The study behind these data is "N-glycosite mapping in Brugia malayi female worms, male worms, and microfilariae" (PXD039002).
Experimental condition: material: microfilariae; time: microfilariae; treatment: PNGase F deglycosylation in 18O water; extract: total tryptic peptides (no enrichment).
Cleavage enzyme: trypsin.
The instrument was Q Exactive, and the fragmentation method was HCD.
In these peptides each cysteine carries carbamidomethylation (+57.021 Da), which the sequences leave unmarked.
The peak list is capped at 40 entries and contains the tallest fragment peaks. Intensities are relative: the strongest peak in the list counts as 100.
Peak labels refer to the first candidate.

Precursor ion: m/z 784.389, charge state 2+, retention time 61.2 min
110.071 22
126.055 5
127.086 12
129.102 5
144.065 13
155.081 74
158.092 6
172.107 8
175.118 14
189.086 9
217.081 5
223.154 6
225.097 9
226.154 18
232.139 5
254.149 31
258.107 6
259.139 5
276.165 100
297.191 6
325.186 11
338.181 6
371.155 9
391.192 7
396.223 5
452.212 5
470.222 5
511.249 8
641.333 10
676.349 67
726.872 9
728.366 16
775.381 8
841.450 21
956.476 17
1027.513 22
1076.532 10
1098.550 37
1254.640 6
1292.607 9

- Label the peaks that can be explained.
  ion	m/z
y1	175.12
y2	276.17
y3	391.19
y5	641.33
y6	728.37
y7	841.45
y8	956.48
y9	1027.51
y10	1098.55
y12	1254.64
y13²⁺	676.35
y14²⁺	726.87
b2	217.08
b4	371.16
b5	470.22
b13	1292.61
y1-NH3	158.09
y2-NH3	259.14
b5-H2O	452.21
a2	189.09
parent-H2O²⁺	775.38
internal PG-CO	127.09
internal PG	155.08
internal SH	225.10
internal PGV	254.15
internal AAD	258.11
internal PGVA	325.19
internal LSH	338.18
internal PGVAA	396.22
internal PGVAAD	511.25
imm. H	110.07

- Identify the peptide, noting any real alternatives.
  DTPGVAADLSHIDTR, probability 99%